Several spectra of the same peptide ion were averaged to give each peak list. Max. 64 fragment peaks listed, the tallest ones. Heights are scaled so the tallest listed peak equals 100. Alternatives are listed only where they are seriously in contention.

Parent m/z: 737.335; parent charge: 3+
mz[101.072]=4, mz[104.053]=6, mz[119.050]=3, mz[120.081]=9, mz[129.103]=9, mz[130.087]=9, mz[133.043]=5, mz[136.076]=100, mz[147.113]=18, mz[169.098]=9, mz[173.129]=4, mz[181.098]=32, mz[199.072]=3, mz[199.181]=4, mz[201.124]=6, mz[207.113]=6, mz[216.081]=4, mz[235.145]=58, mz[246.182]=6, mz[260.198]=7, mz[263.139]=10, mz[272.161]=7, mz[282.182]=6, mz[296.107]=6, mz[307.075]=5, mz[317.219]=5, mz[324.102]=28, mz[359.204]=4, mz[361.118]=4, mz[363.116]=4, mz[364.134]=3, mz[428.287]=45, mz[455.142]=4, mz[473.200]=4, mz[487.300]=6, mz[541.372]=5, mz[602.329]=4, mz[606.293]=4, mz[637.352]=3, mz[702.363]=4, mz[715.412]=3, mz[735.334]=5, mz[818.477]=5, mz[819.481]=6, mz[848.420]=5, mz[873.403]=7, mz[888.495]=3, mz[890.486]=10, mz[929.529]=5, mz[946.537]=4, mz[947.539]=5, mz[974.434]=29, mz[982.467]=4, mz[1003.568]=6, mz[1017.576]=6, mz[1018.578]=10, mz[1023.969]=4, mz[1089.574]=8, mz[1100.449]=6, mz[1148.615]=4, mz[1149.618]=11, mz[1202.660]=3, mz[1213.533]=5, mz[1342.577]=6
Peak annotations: {"y1": 147.113, "y2": 246.182, "y3": 317.219, "y5": 606.293, "y6": 735.334, "y7": 848.420, "y14^2+": 873.403, "y16^2+": 974.434, "y17^2+": 1023.969, "b2": 263.139, "y1-H2O": 129.103, "y1-NH3": 130.087, "a2": 235.145, "int(C[Carbamidomethyl]EA)": 361.118, "F immonium": 120.081, "C(cam) immonium": 133.043, "Y immonium": 136.076}
Call: YVSDTFRDC[Carbamidomethyl]FALEC[Carbamidomethyl]EAVK [secure]
Intensity explained: 46%; Cleavages seen: 9 of 17; Residues whose order the peaks leave open: S3-D4, T5-A11, C14-E15

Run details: The analysed material came from Escherichia coli. Fragmentation by HCD.